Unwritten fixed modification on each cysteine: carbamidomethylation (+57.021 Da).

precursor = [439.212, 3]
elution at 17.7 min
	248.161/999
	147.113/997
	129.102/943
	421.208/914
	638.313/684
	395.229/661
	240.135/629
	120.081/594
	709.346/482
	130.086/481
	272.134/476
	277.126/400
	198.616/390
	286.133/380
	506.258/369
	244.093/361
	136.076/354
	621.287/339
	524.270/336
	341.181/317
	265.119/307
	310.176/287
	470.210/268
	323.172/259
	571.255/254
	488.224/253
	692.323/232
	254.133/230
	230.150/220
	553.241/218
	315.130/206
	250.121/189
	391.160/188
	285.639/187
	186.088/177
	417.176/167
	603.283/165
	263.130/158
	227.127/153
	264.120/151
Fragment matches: y1 at 147.113, y2 at 248.161, y3 at 395.229, y4 at 524.270, y5 at 638.313, y6 at 709.346, y1-H2O at 129.102, y1-NH3 at 130.086, y4-H2O at 506.258, y5-NH3 at 621.287, y6-NH3 at 692.323, b2-H2O at 240.135, b3-CH4SO at 341.181, a2 at 230.150, internal AN at 186.088, internal NE at 244.093, internal ANE at 315.130, internal NEF at 391.160, immonium F at 120.081
Ranking:
  EKM[Oxidation]TTANEFTK: almost certain, 99%
Formula: C55H90N14O21S | Calculated mass: 1314.6126 Da | Bond coverage: 6 of 10 | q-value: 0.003 | Observed mass: 1314.614 Da

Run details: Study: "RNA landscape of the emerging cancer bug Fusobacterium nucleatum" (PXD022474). The sample is from Fusobacterium nucleatum subsp. nucleatum ATCC 23726. The sample: strain: ATCC 23726. Protein cleavage by trypsin. Fragmentation: HCD; instrument: Orbitrap Fusion.